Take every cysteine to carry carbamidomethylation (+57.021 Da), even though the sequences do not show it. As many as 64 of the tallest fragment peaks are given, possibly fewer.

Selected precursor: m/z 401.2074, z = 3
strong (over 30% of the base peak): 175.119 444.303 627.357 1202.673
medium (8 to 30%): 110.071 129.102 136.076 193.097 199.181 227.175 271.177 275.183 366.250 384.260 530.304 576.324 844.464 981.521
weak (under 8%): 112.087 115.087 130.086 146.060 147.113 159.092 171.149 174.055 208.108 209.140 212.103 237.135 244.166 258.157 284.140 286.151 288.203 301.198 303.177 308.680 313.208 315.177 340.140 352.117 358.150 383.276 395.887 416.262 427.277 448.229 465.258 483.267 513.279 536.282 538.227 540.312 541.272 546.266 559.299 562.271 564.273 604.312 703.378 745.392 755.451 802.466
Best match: GYHVEGDLRR - near certain
Formula: C51H80N18O16
Precursor mass error: +0.3 ppm
Measured neutral mass: 1200.600 Da
Residues whose order the peaks leave open: G1-Y2, G6-D7, L8-R9
Peaks accounted for:
m/z 110.07: imm(H)
m/z 112.09: imm(R-NH3)
m/z 136.08: imm(Y)
m/z 175.12: y1
m/z 193.10: a2
m/z 209.14: int HV-CO
m/z 237.14: int HV
m/z 308.68: y5²⁺
m/z 313.21: y2-H2O
m/z 340.14: b3-H2O
m/z 358.15: b3
m/z 427.28: y3-NH3
m/z 444.30: y3
m/z 745.39: y6
m/z 844.46: y7
m/z 981.52: y8

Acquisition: The digesting enzyme was trypsin. Data were collected on Orbitrap Exploris 480.